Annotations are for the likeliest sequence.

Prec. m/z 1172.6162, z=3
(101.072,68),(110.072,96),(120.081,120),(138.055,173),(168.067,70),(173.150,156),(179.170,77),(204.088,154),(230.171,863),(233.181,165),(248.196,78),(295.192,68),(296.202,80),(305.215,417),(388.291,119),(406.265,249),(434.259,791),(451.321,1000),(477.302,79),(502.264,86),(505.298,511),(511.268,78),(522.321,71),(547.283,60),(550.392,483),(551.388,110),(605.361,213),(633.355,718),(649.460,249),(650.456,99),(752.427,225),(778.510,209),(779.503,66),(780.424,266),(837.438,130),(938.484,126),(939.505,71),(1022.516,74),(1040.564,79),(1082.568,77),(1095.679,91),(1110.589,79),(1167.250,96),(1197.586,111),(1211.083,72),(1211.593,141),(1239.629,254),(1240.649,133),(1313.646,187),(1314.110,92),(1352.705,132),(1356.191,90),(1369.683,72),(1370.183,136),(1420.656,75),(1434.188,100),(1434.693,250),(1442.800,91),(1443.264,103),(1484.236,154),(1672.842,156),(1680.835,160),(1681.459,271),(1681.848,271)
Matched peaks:
ion	m/z
immonium Q	101.072
immonium F	120.081
tag ion	305.215
a1	406.265
b1	434.259
y1	451.321
a2	477.302
b2	505.298
y2	550.392
a3	605.361
b3	633.355
y3	649.460
a4	752.427
y4	778.510
b4	780.424
b5	837.438
b6	938.484
b7-NH3	1022.516
y15^2	1082.568
y7	1095.679
b8	1110.589
b18^2	1211.083
b18^2+i	1211.593
b9	1239.629
b10	1352.705
b21^2	1369.683
b21^2+i	1370.183
b22^2	1434.188
b22^2+i	1434.693
Candidate: (+304.21)-EAQFGTTAEIYAYREEQEFGIEVVK(+304.21)
Confidence: firm
Other possibilities: none
Modified residues: a TMTpro tag on the N-terminus and a TMTpro tag on K25 | Formula: C147[13C]14H245N33[15N]4O50 | Mass error: +4.3 ppm | Explained intensity: 60% | Cleavages seen: 14 of 24 | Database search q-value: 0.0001 | Protein: Protein cereblon (Crbn, Q8C7D2) | Location: 135-159 | Measured neutral mass: 3514.827 Da | Residues the ladder does not order: T7-A8, Y11-E18, F19-I21

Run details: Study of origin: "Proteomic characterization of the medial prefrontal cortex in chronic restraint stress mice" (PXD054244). Sample: Mus musculus. Sample conditions: material: medial prefrontal cortex. Protease: trypsin. The instrument used was Orbitrap Fusion Lumos.